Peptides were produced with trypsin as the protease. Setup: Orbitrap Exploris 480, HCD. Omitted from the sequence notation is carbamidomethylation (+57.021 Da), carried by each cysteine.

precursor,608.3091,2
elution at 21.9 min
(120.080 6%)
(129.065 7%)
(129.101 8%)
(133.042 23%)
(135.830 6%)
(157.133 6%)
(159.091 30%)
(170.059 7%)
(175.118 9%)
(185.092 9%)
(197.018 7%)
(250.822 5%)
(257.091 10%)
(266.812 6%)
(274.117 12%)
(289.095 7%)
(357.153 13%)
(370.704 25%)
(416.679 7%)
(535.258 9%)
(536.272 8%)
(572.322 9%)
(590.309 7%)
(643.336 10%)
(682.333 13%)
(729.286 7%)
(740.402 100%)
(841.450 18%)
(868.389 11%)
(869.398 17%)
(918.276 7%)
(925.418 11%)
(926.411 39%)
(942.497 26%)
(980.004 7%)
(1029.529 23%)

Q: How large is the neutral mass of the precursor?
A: Mass (neutral) 1214.604 Da, computed as (m/z − 1.00728) × 2.

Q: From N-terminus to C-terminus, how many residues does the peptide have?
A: Peptide length = 11 residues.

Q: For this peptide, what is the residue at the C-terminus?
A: Arginine, i.e. R.

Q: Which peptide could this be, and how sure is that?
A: WSTTPAAQTPR
Confidence: 0.99

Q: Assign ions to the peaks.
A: 740.402 -> y7, 159.091 -> imm. W, 942.497 -> y9, 370.704 -> y7^2+, 1029.529 -> y10, 841.450 -> y8, 357.153 -> b3-18, 274.117 -> b2, 175.118 -> y1

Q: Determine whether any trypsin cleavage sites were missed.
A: The peptide contains none.

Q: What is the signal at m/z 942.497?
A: The signal at m/z 942.497 corresponds to y9, namely the last 9 residues (TTPAAQTPR), charge 1+.

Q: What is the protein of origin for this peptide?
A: Splicing factor 3B subunit 1 domain-containing protein (sftb-1, G5EEQ8), residues 263 to 273.